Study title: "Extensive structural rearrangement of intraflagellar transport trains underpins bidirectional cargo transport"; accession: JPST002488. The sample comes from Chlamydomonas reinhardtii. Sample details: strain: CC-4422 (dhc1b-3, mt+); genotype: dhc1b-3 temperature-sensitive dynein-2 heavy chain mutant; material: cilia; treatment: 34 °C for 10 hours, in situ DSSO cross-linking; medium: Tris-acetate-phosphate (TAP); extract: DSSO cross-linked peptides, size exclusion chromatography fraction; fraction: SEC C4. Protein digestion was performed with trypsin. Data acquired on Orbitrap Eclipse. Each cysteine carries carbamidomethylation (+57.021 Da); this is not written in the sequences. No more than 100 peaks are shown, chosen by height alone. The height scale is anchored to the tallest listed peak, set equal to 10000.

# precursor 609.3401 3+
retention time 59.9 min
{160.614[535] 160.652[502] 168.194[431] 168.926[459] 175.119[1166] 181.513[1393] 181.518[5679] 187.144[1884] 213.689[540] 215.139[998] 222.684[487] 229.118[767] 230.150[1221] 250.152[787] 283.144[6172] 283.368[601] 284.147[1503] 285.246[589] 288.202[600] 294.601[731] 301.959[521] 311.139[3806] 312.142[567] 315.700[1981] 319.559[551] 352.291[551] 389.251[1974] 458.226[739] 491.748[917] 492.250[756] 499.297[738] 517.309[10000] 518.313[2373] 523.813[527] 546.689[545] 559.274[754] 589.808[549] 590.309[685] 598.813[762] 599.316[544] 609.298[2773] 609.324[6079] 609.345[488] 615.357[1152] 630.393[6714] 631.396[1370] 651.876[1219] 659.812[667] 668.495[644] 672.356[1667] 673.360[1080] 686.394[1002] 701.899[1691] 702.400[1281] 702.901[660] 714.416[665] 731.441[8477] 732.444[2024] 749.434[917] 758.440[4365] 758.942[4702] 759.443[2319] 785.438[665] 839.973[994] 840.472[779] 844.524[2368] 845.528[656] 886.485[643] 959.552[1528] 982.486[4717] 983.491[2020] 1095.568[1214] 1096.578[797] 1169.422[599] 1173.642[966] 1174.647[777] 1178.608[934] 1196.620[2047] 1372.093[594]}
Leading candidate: FYITKDVDITIQTLR
Assignment confidence: very high
Formula: C84H136N20O25 | Calculated monoisotopic mass: 1824.9985 Da | Mass error: -0.0 ppm | Share of listed intensity explained: 74% | Neutral mass: 1824.998 Da
Fragment matches: [(175.12, "y1"), (187.14, "internal IT-CO"), (215.14, "internal IT"), (229.12, "internal DI"), (230.15, "internal TK"), (250.15, "y4-H2O++"), (283.14, "a2"), (284.15, "a2 13C"), (288.20, "y2"), (311.14, "b2"), (312.14, "b2 13C"), (315.70, "y5++"), (389.25, "y3"), (458.23, "internal KDVD"), (491.75, "b8++"), (492.25, "b8++ 13C"), (499.30, "y4-H2O"), (517.31, "y4"), (518.31, "y4 13C"), (589.81, "b10-H2O++"), (590.31, "b10-H2O++ 13C"), (598.81, "b10++"), (599.32, "b10++ 13C"), (630.39, "y5"), (631.40, "y5 13C"), (701.90, "y12++"), (702.40, "y12++ 13C"), (702.90, "y12++ 13C2"), (714.42, "y6-NH3"), (731.44, "y6"), (732.44, "y6 13C"), (749.43, "y13-H2O++"), (758.44, "y13++"), (758.94, "y13++ 13C"), (759.44, "y13++ 13C2"), (839.97, "y14++"), (840.47, "y14++ 13C"), (844.52, "y7"), (845.53, "y7 13C"), (959.55, "y8"), (982.49, "b8"), (983.49, "b8 13C"), (1095.57, "b9"), (1096.58, "b9 13C"), (1173.64, "y10"), (1174.65, "y10 13C"), (1178.61, "b10-H2O"), (1196.62, "b10")]